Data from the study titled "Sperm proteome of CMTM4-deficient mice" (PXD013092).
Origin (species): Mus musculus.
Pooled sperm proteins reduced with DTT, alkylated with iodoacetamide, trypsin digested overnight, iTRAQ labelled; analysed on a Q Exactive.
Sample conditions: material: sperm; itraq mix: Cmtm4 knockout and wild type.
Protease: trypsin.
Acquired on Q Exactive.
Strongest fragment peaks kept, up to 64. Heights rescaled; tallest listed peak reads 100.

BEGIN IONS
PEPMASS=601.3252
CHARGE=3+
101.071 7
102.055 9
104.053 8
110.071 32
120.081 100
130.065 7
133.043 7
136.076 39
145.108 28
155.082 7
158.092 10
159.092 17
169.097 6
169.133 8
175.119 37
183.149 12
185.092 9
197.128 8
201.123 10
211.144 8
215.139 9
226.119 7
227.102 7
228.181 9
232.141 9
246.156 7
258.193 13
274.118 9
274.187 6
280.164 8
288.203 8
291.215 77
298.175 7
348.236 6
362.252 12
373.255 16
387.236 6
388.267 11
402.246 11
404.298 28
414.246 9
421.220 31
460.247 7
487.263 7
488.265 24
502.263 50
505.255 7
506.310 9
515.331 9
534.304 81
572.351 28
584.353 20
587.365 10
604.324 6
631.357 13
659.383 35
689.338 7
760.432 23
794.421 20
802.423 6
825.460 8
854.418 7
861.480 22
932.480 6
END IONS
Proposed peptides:
1. (itraq4)-FEIPYFTTSGIQVR (0.99)
Precursor mass error: +0.3 ppm; Explained intensity: 50%; Backbone bonds with an ion: 12 of 13; Protein's organism: Mus musculus; Measured neutral mass: 1800.954 Da; Order taken from the database: F1-E2
Annotation: 175.119 y1 +R | 274.187 y2 +V | 402.246 y3 +Q | 515.331 y4 +I | 572.351 y5 +G | 659.383 y6 +S | 760.432 y7 +T | 861.480 y8 +T | 421.220 b2 +(itraq4)-FE | 534.304 b3 +I | 631.357 b4 +P | 794.421 b5 +Y | 158.092 y1-NH3 | 506.310 a3 | 183.149 internal IP-CO | 211.144 internal IP | 101.071 imm. Q | 102.055 imm. E | 120.081 imm. F | 136.076 imm. Y | 145.108 whole tag